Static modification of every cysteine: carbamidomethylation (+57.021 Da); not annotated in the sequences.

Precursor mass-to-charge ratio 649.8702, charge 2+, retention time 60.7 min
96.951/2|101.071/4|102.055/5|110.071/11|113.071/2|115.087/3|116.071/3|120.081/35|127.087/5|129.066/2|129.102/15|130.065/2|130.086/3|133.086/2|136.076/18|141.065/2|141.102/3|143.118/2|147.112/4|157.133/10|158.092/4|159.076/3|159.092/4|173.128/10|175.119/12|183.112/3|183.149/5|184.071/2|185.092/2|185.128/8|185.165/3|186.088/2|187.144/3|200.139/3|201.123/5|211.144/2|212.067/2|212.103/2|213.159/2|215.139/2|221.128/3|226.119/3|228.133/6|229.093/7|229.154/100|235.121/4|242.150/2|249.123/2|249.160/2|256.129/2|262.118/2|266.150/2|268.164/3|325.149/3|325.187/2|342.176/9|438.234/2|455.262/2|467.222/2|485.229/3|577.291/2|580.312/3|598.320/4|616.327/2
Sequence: LAGTSSVINNLPL
Match confidence: about even
Neutral mass: 1297.726 Da
Annotated peaks: 229.15 = y2, 185.13 = b2, 242.15 = b3, 616.33 = b7, 211.14 = y2-H2O, 325.19 = b4-H2O, 598.32 = b7-H2O, 157.13 = a2, 342.18 = int(INN), 455.26 = int(INNL)

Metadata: The proteins underwent trypsin digestion. Precursor fragmentation: HCD.